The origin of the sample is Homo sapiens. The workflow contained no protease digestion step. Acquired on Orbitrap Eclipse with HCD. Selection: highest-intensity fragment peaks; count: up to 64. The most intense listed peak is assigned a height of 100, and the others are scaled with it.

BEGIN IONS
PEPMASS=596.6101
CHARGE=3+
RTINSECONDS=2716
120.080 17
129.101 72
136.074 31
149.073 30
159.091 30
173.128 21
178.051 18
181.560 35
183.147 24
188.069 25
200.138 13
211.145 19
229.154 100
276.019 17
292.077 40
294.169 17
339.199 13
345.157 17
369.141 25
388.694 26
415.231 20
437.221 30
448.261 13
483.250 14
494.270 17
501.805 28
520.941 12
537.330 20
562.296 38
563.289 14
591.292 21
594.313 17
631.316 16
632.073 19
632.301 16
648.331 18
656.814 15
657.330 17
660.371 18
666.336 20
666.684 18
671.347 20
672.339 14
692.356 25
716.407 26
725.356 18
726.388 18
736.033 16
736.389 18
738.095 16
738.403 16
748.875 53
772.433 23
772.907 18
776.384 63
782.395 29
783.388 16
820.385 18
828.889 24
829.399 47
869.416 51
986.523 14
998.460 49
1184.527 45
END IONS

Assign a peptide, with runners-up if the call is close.
MC(+57.02)LAKWESGYNTRAT (confidence 99%)

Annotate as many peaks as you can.
| m/z | ion |
|---|---|
| 562.296 | y5 |
| 725.356 | y6 |
| 869.416 | y8 |
| 998.460 | y9 |
| 1184.527 | y10 |
| 656.814 | y11++ |
| 748.875 | y13++ |
| 828.889 | y14++ |
| 292.077 | b2 |
| 820.385 | y14-NH3++ |
| 345.157 | int. C(+57.02)LA |
| 136.074 | imm(Y) |
| 159.091 | imm(W) |

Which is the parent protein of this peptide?
Lysozyme C (LYZ, P61626), residues 47 to 61.

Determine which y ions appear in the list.
y5, y6, y8, y9, y10, y11, y13 and y14.

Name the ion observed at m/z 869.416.
mz=869.416; ion=y8; description=the last 8 residues (SGYNTRAT), charge 1+

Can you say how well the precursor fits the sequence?
Taking 596.6116 as the calculated m/z, the error equals -2.6 ppm.